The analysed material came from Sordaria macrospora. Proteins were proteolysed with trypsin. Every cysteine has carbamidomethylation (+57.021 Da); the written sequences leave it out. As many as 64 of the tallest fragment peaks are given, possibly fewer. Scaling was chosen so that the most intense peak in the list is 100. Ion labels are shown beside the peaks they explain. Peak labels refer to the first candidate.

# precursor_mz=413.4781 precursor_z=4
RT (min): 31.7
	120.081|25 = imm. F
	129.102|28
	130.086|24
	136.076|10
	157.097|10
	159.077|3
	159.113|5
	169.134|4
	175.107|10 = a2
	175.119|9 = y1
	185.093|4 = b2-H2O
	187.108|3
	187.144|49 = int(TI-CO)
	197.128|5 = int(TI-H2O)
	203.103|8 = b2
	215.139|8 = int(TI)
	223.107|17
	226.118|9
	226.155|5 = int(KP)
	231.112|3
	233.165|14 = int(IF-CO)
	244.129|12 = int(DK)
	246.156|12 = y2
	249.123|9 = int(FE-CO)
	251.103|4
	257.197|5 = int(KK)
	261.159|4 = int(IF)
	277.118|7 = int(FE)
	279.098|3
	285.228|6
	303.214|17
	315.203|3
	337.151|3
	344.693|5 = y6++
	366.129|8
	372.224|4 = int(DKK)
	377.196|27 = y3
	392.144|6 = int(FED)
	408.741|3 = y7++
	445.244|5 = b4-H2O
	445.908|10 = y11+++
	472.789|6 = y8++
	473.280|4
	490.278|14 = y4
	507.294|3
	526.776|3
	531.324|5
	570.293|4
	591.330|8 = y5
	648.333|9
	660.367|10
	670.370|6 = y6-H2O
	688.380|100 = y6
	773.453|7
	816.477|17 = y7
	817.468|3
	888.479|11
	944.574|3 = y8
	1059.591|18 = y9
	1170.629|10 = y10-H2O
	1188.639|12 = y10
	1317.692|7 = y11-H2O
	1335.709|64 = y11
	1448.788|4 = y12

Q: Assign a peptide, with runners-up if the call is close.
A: TTIFEDKKPTLMAR (0.99)

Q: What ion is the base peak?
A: That's y6 at m/z 688.380, in other words the last 6 residues (PTLMAR), charge 1+.

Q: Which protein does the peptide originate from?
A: Peptidase M20 dimerisation domain-containing protein (SMACR_06937, A0A8S8ZS56), residues 351 to 364.

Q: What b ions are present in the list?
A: b2.